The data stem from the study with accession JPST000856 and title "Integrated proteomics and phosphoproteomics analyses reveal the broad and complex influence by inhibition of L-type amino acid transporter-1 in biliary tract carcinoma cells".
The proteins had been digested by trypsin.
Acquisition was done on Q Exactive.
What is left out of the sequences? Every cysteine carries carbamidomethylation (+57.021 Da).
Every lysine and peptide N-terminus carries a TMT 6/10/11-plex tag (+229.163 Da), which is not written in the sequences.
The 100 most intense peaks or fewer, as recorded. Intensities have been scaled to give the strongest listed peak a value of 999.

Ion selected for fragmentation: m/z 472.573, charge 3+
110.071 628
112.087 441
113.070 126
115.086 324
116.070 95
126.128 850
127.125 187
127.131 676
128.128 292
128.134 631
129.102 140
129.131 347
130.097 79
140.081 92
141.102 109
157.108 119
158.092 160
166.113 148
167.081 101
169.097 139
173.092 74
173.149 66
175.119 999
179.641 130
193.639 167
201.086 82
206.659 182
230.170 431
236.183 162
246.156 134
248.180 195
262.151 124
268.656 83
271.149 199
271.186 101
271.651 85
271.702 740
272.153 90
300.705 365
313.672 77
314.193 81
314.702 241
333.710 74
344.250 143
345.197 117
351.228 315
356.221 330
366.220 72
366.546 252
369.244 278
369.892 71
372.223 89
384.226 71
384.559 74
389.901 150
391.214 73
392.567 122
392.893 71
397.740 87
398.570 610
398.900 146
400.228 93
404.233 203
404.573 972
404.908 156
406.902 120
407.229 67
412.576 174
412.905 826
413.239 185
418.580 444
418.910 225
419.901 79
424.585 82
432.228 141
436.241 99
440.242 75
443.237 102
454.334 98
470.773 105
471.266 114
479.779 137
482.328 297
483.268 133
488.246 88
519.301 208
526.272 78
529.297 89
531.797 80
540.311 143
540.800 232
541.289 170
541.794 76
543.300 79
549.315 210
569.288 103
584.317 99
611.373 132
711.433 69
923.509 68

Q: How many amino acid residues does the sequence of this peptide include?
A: The peptide is 8 residues long.

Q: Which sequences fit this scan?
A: {"RLET[+79.9663]M[+15.9949]ERR": 0.99}

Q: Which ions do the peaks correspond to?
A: 112.087 is imm. R-NH3, 126.128 is reporter ion, 127.125 is reporter ion, 127.131 is reporter ion, 128.128 is reporter ion, 128.134 is reporter ion, 129.131 is reporter ion, 157.108 is y1-H2O+, 158.092 is y1-NH3+, 166.113 is y2++, 175.119 is y1+, 193.639 is b1++, 230.170 is intact tag, 314.193 is y2-NH3+, 314.702 is b3++, 356.221 is b4-H3PO4++, 443.237 is y3-NH3+, 482.328 is b2-NH3+, 543.300 is y4-CH4SO+, 611.373 is b3-NH3+, 711.433 is b4-H3PO4+

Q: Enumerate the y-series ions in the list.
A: y1 and y2.